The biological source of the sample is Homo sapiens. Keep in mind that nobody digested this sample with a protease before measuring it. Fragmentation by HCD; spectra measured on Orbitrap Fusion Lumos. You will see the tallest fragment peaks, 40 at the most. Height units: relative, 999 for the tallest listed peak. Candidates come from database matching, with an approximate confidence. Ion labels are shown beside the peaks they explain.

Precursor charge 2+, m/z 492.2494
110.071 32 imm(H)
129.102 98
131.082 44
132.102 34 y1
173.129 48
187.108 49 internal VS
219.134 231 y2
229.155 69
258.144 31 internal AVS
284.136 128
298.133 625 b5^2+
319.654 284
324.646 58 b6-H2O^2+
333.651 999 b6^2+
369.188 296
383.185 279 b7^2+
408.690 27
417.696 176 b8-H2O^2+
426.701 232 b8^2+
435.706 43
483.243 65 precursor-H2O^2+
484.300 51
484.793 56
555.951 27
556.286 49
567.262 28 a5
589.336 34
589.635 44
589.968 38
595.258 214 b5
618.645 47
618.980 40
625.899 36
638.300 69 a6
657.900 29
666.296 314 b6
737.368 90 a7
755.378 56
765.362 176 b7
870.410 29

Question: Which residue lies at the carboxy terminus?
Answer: Leucine or isoleucine, i.e. L/I.

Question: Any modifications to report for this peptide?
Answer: No, none to report.

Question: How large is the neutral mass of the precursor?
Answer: 982.484 Da, where the mass equals 2 times (m/z − 1.00728).

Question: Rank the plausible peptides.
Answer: ERDGHAVSI, almost certain, 98%

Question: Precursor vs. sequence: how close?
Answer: The expected m/z is 492.2489, making the error +1.1 ppm.

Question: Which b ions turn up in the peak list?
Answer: b5, b6, b7 and b8.